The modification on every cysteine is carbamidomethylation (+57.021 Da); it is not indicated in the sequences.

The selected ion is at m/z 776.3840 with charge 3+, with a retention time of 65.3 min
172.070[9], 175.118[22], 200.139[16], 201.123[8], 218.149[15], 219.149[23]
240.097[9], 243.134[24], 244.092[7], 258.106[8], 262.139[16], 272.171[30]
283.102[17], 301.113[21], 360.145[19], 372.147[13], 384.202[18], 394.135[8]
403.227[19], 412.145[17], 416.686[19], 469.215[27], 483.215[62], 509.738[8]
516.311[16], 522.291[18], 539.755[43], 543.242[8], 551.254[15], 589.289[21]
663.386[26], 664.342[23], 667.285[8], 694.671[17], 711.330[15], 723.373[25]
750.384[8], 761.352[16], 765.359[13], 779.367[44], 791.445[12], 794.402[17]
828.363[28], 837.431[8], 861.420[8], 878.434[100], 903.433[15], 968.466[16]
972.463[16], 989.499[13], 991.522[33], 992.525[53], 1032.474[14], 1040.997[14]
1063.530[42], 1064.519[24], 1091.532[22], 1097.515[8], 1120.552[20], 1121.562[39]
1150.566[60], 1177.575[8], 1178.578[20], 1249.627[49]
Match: FVHSDNQHLVSPESLDFLDK - confident
Monoisotopic mass: 2326.1230 Da; Precursor mass error: +3.1 ppm; Explained intensity: 33%; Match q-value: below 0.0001; Neutral mass: 2326.130 Da; Residues whose order the peaks leave open: F1-V2, S4-Q7, P12-E13, S14-D16, F17-L18, D19-K20
What each peak is:
172.070[9] ?, 175.118[22] ?, 200.139[16] ?, 201.123[8] ?, 218.149[15] ?, 219.149[23] a2
240.097[9] ?, 243.134[24] ?, 244.092[7] ?, 258.106[8] ?, 262.139[16] y2, 272.171[30] ?
283.102[17] ?, 301.113[21] ?, 360.145[19] ?, 372.147[13] ?, 384.202[18] b3, 394.135[8] ?
403.227[19] ?, 412.145[17] ?, 416.686[19] ?, 469.215[27] ?, 483.215[62] b8++, 509.738[8] ?
516.311[16] ?, 522.291[18] y4, 539.755[43] b9++, 543.242[8] ?, 551.254[15] ?, 589.289[21] b10++
663.386[26] ?, 664.342[23] ?, 667.285[8] ?, 694.671[17] ?, 711.330[15] ?, 723.373[25] ?
750.384[8] y13++, 761.352[16] ?, 765.359[13] ?, 779.367[44] ?, 791.445[12] ?, 794.402[17] ?
828.363[28] b7, 837.431[8] y7, 861.420[8] ?, 878.434[100] ?, 903.433[15] b16++, 968.466[16] ?
972.463[16] y17++, 989.499[13] ?, 991.522[33] ?, 992.525[53] ?, 1032.474[14] y18-NH3++, 1040.997[14] y18++
1063.530[42] y9, 1064.519[24] ?, 1091.532[22] ?, 1097.515[8] ?, 1120.552[20] ?, 1121.562[39] ?
1150.566[60] y10, 1177.575[8] b10, 1178.578[20] ?, 1249.627[49] y11

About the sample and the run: Organism: Nasonia vitripennis. Proteins were digested with trypsin. Instrument for these spectra: Q Exactive HF.